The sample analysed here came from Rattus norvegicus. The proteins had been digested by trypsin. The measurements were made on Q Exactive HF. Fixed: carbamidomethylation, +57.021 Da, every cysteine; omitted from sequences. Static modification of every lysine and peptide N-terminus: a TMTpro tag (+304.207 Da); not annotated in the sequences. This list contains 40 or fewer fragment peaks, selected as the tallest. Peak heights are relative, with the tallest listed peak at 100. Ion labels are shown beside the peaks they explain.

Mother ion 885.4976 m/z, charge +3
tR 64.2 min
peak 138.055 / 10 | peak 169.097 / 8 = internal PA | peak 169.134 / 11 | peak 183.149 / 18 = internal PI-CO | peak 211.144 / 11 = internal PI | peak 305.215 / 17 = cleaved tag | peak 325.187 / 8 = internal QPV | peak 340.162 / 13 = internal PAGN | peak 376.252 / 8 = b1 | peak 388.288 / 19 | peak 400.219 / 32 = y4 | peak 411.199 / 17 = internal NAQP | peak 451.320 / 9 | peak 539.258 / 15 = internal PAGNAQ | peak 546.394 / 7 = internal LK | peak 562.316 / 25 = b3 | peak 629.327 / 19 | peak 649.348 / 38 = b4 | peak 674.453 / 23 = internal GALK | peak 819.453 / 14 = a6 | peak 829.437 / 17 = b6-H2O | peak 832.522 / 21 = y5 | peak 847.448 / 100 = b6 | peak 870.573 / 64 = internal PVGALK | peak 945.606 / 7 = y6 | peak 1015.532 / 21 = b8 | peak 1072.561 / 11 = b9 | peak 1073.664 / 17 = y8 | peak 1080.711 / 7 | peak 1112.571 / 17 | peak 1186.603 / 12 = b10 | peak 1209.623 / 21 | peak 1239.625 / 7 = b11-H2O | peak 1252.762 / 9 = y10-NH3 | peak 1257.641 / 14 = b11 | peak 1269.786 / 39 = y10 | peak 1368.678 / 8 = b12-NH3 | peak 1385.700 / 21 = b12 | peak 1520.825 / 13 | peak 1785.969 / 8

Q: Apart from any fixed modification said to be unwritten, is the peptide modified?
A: No, none.

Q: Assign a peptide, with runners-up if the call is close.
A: AGESPTPAGNAQPVGALKPIGN (near certain)

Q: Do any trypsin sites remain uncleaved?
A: No missed sites.

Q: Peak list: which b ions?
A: b1, b3, b4, b6, b8, b9, b10, b11 and b12.

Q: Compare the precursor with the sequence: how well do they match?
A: The error is +0.9 ppm relative to the theoretical m/z of 885.4968.